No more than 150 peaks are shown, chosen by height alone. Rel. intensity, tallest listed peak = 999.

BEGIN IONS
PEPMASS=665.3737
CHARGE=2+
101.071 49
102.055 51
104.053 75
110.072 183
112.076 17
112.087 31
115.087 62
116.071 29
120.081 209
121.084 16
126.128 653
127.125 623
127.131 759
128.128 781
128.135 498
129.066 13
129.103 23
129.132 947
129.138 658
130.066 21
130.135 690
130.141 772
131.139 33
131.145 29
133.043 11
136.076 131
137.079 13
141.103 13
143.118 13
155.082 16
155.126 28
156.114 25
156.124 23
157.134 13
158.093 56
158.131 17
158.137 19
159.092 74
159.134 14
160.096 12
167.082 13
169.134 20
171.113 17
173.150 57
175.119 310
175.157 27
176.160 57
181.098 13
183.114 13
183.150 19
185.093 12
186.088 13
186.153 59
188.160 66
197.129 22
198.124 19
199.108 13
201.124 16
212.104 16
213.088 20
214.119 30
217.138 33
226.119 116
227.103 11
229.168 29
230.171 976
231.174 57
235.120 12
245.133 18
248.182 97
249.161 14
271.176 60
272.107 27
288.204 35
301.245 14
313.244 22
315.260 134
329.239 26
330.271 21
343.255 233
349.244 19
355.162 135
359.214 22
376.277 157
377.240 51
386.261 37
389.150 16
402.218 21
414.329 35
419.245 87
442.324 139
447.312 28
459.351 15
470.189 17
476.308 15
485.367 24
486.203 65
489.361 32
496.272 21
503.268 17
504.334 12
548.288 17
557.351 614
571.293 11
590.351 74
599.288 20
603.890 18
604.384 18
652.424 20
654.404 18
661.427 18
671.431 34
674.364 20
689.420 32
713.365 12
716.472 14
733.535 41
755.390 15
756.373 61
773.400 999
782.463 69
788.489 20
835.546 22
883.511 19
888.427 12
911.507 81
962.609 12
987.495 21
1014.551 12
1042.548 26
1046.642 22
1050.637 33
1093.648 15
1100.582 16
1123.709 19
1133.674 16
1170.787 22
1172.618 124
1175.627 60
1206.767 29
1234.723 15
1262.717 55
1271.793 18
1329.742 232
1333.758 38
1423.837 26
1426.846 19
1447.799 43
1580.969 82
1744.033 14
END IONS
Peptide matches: {"[TMT6plex]-LVDPQEMLR": 0.99}
Modified residues: a TMT 6/10/11-plex tag on the N-terminus; Intensity explained: 78%; Bond coverage: 8 of 8; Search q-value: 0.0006; Source protein: NADPH:adrenodoxin oxidoreductase, mitochondrial (FDXR, P22570); Order not fixed by the main ion series: none
Peak assignments: 175.119 y1, 288.204 y2, 419.245 y3, 548.288 y4, 773.400 y6, 888.427 y7, 987.495 y8, 343.255 b1, 442.324 b2, 557.351 b3, 654.404 b4, 782.463 b5, 911.507 b6, 1042.548 b7, 158.093 y1-NH3, 271.176 y2-NH3, 402.218 y3-NH3, 755.390 y6-H2O, 756.373 y6-NH3, 315.260 a1, 414.329 a2, 883.511 a6, 1014.551 a7, 1329.742 parent, 185.093 internal DP-CO, 198.124 internal PQ-CO, 213.088 internal DP, 217.138 internal ML-CO, 226.119 internal PQ, 245.133 internal ML, 355.162 internal PQE, 389.150 internal QEM, 470.189 internal DPQE, 486.203 internal PQEM, 599.288 internal PQEML, 101.071 imm(Q), 102.055 imm(E), 104.053 imm(M), 112.087 imm(R-NH3), 230.171 intact tag, 126.128 reporter, 127.125 reporter, 127.131 reporter, 128.128 reporter, 128.135 reporter, 129.132 reporter, 129.138 reporter, 130.135 reporter, 130.141 reporter, 131.139 reporter, 131.145 reporter, 231.174 intact tag M+1

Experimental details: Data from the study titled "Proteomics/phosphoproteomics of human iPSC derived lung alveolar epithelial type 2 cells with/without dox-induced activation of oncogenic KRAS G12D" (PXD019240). Organism(s): Homo sapiens. Conditions of this sample: strain: iPSC line with NKX2-1 GFP and SFTPC tdTomato reporters; material: iPSC-derived alveolar epithelial type 2 cells; genotype: doxycycline-inducible KRAS G12D in AAVS1; extract: whole proteome; tmt mix: doxycycline vs vehicle. The peptides come from proteins digested with trypsin. For these measurements the instrument was Q Exactive HF-X. The peak lists were processed by MaxQuant, which moves fragments of known charge to their 1+ m/z.